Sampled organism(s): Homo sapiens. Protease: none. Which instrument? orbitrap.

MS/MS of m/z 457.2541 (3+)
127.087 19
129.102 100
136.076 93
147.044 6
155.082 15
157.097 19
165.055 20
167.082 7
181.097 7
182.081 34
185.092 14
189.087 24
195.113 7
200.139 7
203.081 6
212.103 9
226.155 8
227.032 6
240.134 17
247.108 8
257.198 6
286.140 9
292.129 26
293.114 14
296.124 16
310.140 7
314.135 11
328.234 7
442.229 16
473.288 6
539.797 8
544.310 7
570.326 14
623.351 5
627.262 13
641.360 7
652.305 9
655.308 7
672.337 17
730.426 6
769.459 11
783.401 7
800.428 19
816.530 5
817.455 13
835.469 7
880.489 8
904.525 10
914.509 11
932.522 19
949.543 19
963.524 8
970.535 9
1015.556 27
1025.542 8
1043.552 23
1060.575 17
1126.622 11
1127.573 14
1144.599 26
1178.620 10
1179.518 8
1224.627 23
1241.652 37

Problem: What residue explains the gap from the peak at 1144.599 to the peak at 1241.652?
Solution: It works out to 97.053, which fits proline (P) (residue mass 97.053).

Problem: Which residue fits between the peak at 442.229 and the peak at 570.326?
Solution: Gap 128.097: lysine (K), residue mass 128.095.

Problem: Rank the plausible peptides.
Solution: KPSEKKAKYQY
Probability: 99%

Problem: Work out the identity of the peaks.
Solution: {"immonium Y": 136.076, "b(3) 2+": 157.097, "y(1)": 182.081, "b(2)": 226.155, "y(2)-H2O": 292.129, "y(2)-NH3": 293.114, "internal PSE-H2O": 296.124, "y(2)": 310.140, "internal PSE": 314.135, "internal KKA": 328.234, "b(4)": 442.229, "b(5)": 570.326, "internal PSEKKA": 641.360, "y(5)-NH3": 655.308, "y(5)": 672.337, "b(7)": 769.459, "y(6)-NH3": 783.401, "y(6)": 800.428, "y(9)-NH3": 1127.573, "y(9)": 1144.599, "y(10)-NH3": 1224.627, "y(10)": 1241.652}

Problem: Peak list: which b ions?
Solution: b2, b3, b4, b5 and b7.

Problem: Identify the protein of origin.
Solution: Serine/threonine-protein phosphatase PP1-beta catalytic subunit (PPP1CB, P62140), residues 296 to 306.

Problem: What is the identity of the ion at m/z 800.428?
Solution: m/z: 800.428 | Ion: y(6) | Description: the last 6 residues (KAKYQY), charge 1+